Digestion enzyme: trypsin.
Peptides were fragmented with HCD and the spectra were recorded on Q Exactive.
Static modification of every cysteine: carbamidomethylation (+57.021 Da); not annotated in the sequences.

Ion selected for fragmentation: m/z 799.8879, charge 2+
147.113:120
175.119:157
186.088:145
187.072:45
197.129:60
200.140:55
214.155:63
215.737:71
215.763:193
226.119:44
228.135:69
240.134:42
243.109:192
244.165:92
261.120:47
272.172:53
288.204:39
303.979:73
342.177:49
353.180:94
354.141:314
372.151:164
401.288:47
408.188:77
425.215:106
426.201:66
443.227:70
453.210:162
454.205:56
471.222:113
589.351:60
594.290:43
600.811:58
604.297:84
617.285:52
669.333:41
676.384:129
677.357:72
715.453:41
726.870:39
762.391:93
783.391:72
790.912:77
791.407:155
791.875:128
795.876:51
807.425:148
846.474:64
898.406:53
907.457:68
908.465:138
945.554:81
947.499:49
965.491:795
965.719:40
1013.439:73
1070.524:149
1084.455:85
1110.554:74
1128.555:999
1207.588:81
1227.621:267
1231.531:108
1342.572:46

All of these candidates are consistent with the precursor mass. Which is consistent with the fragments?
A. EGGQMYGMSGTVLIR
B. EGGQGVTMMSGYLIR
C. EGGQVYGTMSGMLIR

Answer C: EGGQVYGTMSGMLIR. Matched b and y ions: 6 for A, 6 for B and 13 for C.

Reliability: 99%
Assignments: y1 175.119 | y2 288.204 | y3 401.288 | y5 589.351 | y6 676.384 | y7 807.425 | y8 908.465 | y9 965.491 | y10 1128.555 | y11 1227.621 | b2 187.072 | b4 372.151 | b5 471.222 | y10-H2O 1110.554 | y12-H2O(2+) 669.333 | b4-H2O 354.141 | b5-H2O 453.210 | a5 443.227 | internal GQ 186.088 | internal QV-CO 200.140 | internal QV 228.135 | internal GGQ 243.109 | internal GGQV 342.177